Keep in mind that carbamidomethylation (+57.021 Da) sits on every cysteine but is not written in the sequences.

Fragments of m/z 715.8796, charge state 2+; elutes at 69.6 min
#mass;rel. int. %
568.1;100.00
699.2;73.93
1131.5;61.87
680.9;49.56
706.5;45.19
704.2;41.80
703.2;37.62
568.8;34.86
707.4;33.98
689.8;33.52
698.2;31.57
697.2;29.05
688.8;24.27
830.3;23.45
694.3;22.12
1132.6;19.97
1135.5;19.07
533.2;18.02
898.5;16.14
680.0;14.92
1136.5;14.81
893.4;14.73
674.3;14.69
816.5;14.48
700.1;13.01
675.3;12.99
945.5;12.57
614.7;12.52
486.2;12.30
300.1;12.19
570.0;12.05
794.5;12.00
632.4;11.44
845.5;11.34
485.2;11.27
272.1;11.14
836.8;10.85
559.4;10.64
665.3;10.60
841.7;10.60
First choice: WIADELAVVAESK
Match probability: 0.99
Modified residues: none; Mass error: -0.5 ppm; Intensity explained: 28%; Bond coverage: 6 of 12; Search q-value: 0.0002; Precursor neutral mass: 1429.745 Da
What each peak is: a2 (272.1), b2 (300.1), b4 (486.2), y5 (533.2), y6 (632.4), y7 (703.2), prec-H2O(2+) (706.5), y8 (816.5), b8 (898.5), y9 (945.5), y11 (1131.5), y11 13C (1132.6)

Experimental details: Digestion protease: trypsin. Fragmentation technique: CID. Low-resolution MS/MS; allow 0.5 m/z on fragment masses.